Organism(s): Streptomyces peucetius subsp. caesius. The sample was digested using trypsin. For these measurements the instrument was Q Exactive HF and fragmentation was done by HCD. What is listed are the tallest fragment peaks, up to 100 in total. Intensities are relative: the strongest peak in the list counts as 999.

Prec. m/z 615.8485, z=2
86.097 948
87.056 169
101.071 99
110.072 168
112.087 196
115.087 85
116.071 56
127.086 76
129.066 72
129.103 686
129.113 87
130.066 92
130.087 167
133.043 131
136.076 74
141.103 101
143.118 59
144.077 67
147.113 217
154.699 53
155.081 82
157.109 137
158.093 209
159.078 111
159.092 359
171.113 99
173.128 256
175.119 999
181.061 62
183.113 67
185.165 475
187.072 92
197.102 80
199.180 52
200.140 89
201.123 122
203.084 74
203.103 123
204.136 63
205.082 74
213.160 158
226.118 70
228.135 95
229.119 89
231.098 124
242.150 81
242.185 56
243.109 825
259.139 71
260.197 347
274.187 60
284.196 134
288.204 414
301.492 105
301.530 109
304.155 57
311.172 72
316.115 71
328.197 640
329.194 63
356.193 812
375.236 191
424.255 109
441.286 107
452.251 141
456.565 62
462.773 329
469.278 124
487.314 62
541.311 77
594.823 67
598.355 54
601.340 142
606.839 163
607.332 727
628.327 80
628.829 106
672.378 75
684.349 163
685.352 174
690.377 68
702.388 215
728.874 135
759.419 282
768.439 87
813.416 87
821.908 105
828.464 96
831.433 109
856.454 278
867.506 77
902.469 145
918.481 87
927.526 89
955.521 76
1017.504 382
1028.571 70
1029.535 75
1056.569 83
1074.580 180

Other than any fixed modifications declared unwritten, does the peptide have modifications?
Nope.

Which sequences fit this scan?
RGVVEVSEVTR [highly likely]

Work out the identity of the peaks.
175.119 y1; 375.236 y3; 690.377 y6; 918.481 y8; 1074.580 y10; 541.311 b5; 856.454 b8; 955.521 b9; 1056.569 b10; 157.109 y1-H2O; 158.093 y1-NH3; 259.139 y2-NH3; 197.102 b2-NH3; 129.113 a1; 927.526 a9; 1028.571 a10; 606.839 precursor-H2O^2; 607.332 precursor-NH3^2; 112.087 imm R-NH3

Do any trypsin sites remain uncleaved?
missed=1; after R1.

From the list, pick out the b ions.
b5, b8, b9 and b10.

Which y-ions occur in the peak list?
y1, y3, y6, y8 and y10.

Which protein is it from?
Uncharacterized protein (OGH68_06425, A0ABY6I2D6), residues 36 to 46.